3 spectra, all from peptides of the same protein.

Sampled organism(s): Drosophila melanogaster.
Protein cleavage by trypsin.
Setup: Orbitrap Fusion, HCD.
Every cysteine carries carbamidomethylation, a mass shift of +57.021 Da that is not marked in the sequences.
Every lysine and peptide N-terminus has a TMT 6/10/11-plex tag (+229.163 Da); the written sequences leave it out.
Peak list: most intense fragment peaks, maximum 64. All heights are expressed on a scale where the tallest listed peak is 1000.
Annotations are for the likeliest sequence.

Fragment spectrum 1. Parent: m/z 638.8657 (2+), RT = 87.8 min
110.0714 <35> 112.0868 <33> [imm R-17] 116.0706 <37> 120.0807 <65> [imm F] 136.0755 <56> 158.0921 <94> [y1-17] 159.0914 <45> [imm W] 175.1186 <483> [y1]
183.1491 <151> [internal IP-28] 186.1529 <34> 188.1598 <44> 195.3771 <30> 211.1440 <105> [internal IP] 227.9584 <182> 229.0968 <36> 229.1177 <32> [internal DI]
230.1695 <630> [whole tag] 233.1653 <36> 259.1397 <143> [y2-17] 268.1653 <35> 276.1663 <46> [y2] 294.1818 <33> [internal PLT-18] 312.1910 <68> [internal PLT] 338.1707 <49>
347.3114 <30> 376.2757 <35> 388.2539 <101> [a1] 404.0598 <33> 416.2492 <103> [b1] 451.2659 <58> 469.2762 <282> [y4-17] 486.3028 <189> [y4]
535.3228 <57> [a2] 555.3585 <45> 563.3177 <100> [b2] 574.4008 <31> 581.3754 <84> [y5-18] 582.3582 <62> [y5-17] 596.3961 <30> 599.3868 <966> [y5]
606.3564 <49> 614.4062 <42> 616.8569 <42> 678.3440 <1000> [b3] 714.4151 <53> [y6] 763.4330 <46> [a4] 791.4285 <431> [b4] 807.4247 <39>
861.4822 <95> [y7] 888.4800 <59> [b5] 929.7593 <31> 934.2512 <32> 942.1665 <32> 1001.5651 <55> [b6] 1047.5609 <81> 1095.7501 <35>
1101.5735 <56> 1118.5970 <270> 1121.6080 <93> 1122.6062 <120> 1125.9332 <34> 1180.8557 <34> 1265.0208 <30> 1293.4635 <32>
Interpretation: WFDIPLTR
Est. probability: 0.99

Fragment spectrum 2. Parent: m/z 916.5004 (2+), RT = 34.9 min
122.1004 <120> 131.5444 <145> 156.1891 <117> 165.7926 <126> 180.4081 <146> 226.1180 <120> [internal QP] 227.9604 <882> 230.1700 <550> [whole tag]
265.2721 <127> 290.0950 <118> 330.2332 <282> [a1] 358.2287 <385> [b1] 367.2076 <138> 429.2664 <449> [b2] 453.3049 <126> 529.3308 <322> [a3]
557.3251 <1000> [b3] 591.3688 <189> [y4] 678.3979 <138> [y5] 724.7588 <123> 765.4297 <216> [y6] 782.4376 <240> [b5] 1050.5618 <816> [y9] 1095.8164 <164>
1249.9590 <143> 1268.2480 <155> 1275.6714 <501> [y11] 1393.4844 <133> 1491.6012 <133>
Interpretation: QAQPQPSTSSASGK
Est. probability: 0.99

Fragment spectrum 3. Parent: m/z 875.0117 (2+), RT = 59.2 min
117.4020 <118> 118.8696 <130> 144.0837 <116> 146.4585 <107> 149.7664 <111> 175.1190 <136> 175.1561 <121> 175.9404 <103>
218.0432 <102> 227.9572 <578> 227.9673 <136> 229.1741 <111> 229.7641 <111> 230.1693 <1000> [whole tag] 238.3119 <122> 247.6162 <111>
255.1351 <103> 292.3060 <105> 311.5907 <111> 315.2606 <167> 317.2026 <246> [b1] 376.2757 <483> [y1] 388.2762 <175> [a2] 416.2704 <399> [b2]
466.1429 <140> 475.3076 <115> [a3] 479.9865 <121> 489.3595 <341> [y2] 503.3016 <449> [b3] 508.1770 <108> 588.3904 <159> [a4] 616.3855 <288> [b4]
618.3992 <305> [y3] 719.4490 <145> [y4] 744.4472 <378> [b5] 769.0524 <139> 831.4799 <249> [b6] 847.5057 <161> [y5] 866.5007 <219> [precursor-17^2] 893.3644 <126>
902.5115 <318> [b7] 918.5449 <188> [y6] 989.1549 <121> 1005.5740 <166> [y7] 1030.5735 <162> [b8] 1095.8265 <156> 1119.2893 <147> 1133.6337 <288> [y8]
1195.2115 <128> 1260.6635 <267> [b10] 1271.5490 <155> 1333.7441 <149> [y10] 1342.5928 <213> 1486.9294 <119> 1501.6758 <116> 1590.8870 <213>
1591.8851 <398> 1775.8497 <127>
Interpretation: SVSLQSAQTELK
Est. probability: 0.99

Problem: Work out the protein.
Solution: Protein purity of essence (poe, Q9VLT5).